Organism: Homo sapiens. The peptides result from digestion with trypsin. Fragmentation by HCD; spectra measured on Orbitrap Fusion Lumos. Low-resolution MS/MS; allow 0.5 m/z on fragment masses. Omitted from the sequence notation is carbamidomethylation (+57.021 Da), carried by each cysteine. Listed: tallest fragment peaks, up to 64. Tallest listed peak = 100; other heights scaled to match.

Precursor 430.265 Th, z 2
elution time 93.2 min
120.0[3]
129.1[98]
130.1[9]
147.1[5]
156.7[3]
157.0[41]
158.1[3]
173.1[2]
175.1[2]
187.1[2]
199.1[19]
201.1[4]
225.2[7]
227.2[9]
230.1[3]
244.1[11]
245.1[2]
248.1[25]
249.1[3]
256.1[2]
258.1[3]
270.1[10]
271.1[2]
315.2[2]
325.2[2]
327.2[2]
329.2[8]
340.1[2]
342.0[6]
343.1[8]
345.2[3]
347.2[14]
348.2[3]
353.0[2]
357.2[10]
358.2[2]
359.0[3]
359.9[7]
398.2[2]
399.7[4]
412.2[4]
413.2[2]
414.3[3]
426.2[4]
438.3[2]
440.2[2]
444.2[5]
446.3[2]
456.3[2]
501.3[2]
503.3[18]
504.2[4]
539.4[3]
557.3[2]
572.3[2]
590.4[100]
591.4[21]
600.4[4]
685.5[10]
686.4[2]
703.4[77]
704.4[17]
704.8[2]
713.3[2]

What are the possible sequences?
RLSRATR (very likely)

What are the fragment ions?
y5 (590.4), a1 (129.1), y6 (703.4), y1-H2O (157.0), y5 M+1 (591.4), y4 (503.3), y6 M+1 (704.4), y3 (347.2), b6 (685.5), b2 (270.1), b3 (357.2), b6++ or y6-H2O++ (343.1), a3 or y3-H2O (329.2), y4 M+1 (504.2), y5-H2O (572.3), b3 M+1 (358.2), y1 (175.1)

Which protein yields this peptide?
P2Y purinoceptor 1 (P2RY1, P47900), residues 334 to 340.

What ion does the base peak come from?
m/z 590.4 is due to y5, that is, the last 5 residues (SRATR), charge 1+.

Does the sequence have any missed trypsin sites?
2; cleavage was missed after R1 and R4.